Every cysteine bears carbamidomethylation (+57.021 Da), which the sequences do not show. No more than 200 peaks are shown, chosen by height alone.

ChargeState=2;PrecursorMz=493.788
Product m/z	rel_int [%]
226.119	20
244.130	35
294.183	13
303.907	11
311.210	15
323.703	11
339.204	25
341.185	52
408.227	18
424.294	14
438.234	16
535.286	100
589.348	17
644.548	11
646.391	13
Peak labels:
244.130 y2 +PQ
341.185 y3 +P
438.234 y4 +P
535.286 y5 +P
226.119 b3 +GPA
339.204 b4 +L
646.391 b7 +LPP
311.210 a4
Proposed peptide: GPALLPPPPQ
Assignment confidence: almost certain
Alternative assignments: nothing close
Modified residues: none
Molecular formula: C47H75N11O12
Explained intensity: 75%
Protein match: Proline-rich protein PRCC (PRCC, Q92733)
Protein's organism: Homo sapiens
Neutral mass: 985.561 Da
Peptide ends: one end was not made by the enzyme
Residues whose order the peaks leave open: G1-A3, P9-Q10

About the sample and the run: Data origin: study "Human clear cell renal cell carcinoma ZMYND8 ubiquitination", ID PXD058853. The specimen is from Homo sapiens. Sample conditions: strain: HEK293T; material: cell lysate immunoprecipitate; genotype: overexpression of tagged ZMYND8, ubiquitin and SPOP. Protease: trypsin. Mass spectrometer used: LTQ Orbitrap Elite. These are deconvoluted peaks, so an ion of higher charge, the precursor included, can appear at its 1+ m/z.